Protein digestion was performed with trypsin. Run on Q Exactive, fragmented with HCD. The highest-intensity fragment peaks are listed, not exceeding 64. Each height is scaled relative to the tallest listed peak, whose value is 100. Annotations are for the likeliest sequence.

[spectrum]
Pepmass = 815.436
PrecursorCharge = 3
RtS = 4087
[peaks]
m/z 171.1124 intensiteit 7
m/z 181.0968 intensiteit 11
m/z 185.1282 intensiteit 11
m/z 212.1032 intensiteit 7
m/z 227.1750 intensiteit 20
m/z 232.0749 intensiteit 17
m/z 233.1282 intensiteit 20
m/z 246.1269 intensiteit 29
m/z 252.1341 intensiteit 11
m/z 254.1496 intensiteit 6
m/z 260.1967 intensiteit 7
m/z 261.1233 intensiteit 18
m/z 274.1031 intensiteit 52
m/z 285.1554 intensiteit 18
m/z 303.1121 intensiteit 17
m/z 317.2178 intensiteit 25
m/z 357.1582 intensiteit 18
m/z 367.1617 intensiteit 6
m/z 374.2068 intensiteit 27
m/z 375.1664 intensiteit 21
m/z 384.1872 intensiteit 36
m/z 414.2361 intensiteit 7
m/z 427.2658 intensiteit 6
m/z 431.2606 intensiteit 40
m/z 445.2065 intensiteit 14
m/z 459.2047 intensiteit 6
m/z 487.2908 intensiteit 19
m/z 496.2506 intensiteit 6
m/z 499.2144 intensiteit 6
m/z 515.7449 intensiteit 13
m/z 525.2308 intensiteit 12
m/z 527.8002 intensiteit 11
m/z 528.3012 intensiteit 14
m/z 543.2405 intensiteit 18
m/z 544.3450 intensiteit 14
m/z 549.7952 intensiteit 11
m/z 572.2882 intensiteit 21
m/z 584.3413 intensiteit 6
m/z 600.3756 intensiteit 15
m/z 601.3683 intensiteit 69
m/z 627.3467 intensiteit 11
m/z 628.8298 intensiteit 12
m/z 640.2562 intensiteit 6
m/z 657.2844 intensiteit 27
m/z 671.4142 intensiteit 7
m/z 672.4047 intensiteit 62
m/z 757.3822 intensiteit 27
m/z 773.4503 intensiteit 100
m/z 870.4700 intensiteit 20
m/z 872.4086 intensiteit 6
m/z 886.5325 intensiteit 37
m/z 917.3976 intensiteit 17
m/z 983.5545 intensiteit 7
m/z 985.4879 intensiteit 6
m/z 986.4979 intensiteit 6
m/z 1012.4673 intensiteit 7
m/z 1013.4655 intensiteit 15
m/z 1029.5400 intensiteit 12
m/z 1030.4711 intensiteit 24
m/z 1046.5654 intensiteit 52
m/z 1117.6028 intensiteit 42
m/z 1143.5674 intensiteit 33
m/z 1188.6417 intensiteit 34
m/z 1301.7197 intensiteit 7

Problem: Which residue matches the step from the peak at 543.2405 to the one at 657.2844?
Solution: The match is asparagine (N): gap 114.0439, residue mass 114.0429.

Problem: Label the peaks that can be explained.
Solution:
* 260.1967 = y2
* 317.2178 = y3
* 431.2606 = y4
* 544.3450 = y5
* 601.3683 = y6
* 672.4047 = y7
* 773.4503 = y8
* 886.5325 = y9
* 1046.5654 = y10
* 1117.6028 = y11
* 1188.6417 = y12
* 1301.7197 = y13
* 274.1031 = b3
* 543.2405 = b6
* 657.2844 = b7
* 917.3976 = b9
* 1143.5674 = b11
* 414.2361 = y4-NH3
* 584.3413 = y6-NH3
* 1029.5400 = y10-NH3
* 525.2308 = b6-H2O
* 640.2562 = b7-NH3
* 1012.4673 = b10-H2O
* 1013.4655 = b10-NH3
* 171.1124 = internal GL
* 185.1282 = internal LA
* 212.1032 = internal NP
* 227.1750 = internal LL
* 232.0749 = internal AC[+57.0215]
* 233.1282 = internal PY-CO
* 261.1233 = internal PY
* 285.1554 = internal GLN
* 303.1121 = internal AAC[+57.0215]
* 374.2068 = internal PYL
* 375.1664 = internal NPY
* 384.1872 = internal PTAN
* 487.2908 = internal PYLL
* 600.3756 = internal PYLLL
* 671.4142 = internal PYLLLA

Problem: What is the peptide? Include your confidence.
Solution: SADPTANPYLLLAAC[+57.0215]LTAGLNGIK
Estimated confidence: very high
Other possibilities: n/a

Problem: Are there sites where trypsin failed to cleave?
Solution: None.

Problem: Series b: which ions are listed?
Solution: b3, b6, b7, b9 and b11.

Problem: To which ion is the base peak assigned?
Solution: The annotation at m/z 773.4503 is y8, which stands for the last 8 residues (TAGLNGIK), charge 1+.